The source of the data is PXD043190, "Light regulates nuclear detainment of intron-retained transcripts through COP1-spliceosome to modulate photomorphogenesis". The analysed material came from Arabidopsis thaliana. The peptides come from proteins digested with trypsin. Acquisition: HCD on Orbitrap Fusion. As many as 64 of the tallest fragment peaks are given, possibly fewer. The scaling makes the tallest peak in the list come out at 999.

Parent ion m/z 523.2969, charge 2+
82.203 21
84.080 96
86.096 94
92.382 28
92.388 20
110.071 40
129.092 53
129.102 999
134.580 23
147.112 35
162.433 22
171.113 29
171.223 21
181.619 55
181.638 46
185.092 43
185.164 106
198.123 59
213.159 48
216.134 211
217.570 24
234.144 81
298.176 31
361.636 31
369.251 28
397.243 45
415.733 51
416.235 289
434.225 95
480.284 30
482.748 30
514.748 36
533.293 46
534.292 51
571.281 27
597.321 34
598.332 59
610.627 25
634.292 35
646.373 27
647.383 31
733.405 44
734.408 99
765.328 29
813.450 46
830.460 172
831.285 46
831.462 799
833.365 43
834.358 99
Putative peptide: SKPSLVAESK, probability 99%
Modifications: none
Calculated mass: 1044.5815 Da
Precursor mass error: -2.2 ppm
Intensity explained: 47%
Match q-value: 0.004
Precursor neutral mass: 1044.579 Da
Order not fixed by the main ion series: S1-K2, A7-E8
Annotation:
mz,ion
84.080,imm. K-NH3
86.096,imm. L/I
129.102,y1-H2O
147.112,y1
198.123,b2-H2O
216.134,b2
234.144,y2
298.176,b6-NH3(2+)
397.243,int(PSLV)
415.733,y8(2+)
434.225,y4
533.293,y5
597.321,int(PSLVAE)
646.373,y6
733.405,y7
830.460,y8